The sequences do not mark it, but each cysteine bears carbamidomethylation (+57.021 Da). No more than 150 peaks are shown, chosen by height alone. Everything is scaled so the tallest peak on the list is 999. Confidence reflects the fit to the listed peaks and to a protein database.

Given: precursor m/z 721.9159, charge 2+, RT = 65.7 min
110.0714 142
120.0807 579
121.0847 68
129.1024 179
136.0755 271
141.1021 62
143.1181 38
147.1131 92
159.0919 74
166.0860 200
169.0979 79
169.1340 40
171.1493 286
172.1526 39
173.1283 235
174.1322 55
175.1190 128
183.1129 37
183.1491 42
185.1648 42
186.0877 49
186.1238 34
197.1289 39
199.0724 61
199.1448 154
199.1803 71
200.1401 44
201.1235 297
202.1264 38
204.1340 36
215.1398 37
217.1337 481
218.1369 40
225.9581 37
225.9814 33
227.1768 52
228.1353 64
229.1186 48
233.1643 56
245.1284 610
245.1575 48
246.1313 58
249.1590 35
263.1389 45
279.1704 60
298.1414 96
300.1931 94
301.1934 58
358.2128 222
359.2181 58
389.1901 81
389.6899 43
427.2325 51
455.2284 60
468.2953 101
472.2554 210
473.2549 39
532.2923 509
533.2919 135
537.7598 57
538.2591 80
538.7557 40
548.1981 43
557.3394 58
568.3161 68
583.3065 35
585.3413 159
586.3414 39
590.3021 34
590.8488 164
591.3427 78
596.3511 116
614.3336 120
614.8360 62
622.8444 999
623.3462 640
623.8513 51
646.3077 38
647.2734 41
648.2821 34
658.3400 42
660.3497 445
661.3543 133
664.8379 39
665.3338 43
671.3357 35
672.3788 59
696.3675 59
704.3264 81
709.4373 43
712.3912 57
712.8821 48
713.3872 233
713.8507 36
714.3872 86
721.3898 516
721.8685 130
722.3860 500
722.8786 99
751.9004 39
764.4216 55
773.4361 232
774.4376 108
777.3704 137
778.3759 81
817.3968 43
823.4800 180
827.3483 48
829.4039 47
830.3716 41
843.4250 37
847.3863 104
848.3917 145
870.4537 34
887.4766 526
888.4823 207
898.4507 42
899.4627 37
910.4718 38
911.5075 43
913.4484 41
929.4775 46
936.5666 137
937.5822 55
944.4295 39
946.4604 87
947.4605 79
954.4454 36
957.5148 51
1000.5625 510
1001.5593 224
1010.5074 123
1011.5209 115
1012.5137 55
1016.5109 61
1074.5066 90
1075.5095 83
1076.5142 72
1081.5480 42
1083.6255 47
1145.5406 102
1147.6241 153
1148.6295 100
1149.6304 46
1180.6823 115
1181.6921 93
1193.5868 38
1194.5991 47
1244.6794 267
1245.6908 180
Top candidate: VVPFLNIQPM(ox)LR (near certain, 99%)
Mods: oxidation on M10
Molecular formula: C67H111N17O16S
Precursor error: +4.0 ppm
Neutral mass: 1441.817 Da
Order not shown by the fragments: P9-L11
Peak labels:
| m/z | ion |
|---|---|
| 120.0807 | imm F |
| 121.0847 | imm F+i |
| 171.1493 | a2 |
| 172.1526 | a2+i |
| 175.1190 | y1 |
| 199.1448 | b2 |
| 358.2128 | int. PFL |
| 359.2181 | int. PFL+i |
| 468.2953 | y4-CH4SO |
| 472.2554 | int. PFLN |
| 473.2549 | int. PFLN+i |
| 532.2923 | y4 |
| 533.2919 | y4+i |
| 585.3413 | int. PFLNI |
| 586.3414 | int. PFLNI+i |
| 590.8488 | y10-CH4SO(2+) |
| 596.3511 | y5-CH4SO |
| 614.3336 | y10-NH3(2+) |
| 614.8360 | y10-NH3(2+)+i |
| 622.8444 | y10(2+) |
| 623.3462 | y10(2+)+i |
| 623.8513 | y10(2+)+2i |
| 660.3497 | y5 |
| 661.3543 | y5+i |
| 672.3788 | y11(2+) |
| 709.4373 | y6-CH4SO |
| 773.4361 | y6 |
| 774.4376 | y6+i |
| 823.4800 | y7-CH4SO |
| 870.4537 | y7-NH3 |
| 887.4766 | y7 |
| 888.4823 | y7+i |
| 936.5666 | y8-CH4SO |
| 1000.5625 | y8 |
| 1001.5593 | y8+i |
| 1083.6255 | y9-CH4SO |
| 1147.6241 | y9 |
| 1148.6295 | y9+i |
| 1149.6304 | y9+2i |
| 1180.6823 | y10-CH4SO |
| 1181.6921 | y10-CH4SO+i |
| 1244.6794 | y10 |
| 1245.6908 | y10+i |

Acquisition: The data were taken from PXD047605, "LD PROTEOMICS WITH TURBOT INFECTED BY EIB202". The sample under study is from Scophthalmus maximus. Recorded for this sample: material: liver lipid droplets; time: 48 hours post-injection; treatment: PBS injection (control). The protein sample was treated with trypsin for digestion. MS2 spectra: HCD, acquired on Q Exactive HF.